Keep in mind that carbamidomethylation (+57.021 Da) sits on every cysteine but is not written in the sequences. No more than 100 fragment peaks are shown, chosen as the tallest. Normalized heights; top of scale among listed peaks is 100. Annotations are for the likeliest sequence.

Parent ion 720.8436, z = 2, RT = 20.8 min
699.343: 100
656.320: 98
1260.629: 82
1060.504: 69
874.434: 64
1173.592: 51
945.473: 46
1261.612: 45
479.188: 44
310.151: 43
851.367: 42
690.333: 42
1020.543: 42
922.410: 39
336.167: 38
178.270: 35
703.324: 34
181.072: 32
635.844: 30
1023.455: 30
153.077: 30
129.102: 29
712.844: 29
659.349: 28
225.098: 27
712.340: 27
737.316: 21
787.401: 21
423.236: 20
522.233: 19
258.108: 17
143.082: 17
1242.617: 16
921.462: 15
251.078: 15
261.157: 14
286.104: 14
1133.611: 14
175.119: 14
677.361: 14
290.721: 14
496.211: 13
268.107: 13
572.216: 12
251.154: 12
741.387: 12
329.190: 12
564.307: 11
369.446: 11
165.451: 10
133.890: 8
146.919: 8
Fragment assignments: 1260.629 -> y13, 1060.504 -> y11, 874.434 -> y9, 1173.592 -> y12, 945.473 -> y10, 922.410 -> b9-H2O, 181.072 -> b1, 153.077 -> a1, 712.844 -> prec-NH3++ iso1, 659.349 -> y7, 712.340 -> prec-NH3++, 787.401 -> y8, 522.233 -> y11-NH3++, 1242.617 -> y13-H2O, 175.119 -> y1, 496.211 -> b4, 268.107 -> b2, 329.190 -> y3
Suggested sequence: (+43.01)-HSLDASQGTATGPR (confidence 85%)
Modifications: carbamylation on the N-terminus | Elemental formula: C57H93N21O23 | Theoretical neutral mass: 1439.6753 Da | Error: -1.9 ppm | Bonds covered: 9 of 13 | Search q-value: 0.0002 | Protein: Pyruvate dehydrogenase protein X component, mitochondrial (Pdhx, Q8BKZ9) | Measured neutral mass: 1439.673 Da | Stretches of unproven order: G8-T11, G12-P13

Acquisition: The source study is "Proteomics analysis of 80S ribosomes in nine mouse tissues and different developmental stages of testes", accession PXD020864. organism=Mus musculus. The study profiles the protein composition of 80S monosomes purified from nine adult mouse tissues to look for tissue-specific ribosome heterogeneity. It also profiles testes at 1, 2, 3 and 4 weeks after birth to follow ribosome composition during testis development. Sample details: material: liver; time: adult; extract: 80S ribosome (monosome) proteins. The protease here was trypsin. The measurements used Orbitrap Fusion Lumos as the mass spectrometer and HCD for fragmentation.